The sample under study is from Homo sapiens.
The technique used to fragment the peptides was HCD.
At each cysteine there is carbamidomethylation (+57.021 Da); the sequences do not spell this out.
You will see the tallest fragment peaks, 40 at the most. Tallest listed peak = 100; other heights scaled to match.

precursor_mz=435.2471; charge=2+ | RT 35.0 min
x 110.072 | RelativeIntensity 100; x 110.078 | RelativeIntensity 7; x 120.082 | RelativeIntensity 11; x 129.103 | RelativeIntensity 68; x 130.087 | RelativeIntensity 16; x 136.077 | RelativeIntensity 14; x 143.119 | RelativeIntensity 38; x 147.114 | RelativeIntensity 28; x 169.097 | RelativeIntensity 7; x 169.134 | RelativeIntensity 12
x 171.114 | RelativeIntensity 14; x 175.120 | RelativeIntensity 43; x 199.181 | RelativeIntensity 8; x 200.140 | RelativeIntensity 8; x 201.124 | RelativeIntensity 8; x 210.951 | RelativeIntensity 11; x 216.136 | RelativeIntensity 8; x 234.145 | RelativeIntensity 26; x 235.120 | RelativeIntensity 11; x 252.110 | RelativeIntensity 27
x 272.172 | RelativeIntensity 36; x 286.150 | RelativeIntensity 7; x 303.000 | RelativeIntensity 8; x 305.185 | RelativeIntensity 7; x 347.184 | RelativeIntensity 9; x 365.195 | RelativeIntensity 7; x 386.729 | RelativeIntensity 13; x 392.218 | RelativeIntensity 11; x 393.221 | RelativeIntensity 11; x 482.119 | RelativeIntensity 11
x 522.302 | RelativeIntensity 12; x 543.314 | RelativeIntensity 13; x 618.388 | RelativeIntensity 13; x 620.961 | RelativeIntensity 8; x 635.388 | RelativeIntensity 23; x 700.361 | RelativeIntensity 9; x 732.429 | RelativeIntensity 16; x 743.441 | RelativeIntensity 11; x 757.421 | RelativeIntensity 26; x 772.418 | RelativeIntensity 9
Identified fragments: 110.072: imm(H); 129.103: y1-H2O+; 130.087: y1-NH3+; 147.114: y1+; 216.136: y2-H2O+; 234.145: y2+; 252.110: b2+; 305.185: y3+; 347.184: b3-H2O+; 365.195: b3+; 392.218: y4+; 618.388: y6+; 732.429: y7+
Peptide matches:
  HNLLSASK (confidence 0.99)
Theoretical neutral mass: 868.4767 Da; Error: +3.4 ppm; Intensity explained: 46%; Cleavages seen: 7 of 7; Measured neutral mass: 868.480 Da; Order not fixed by the main ion series: none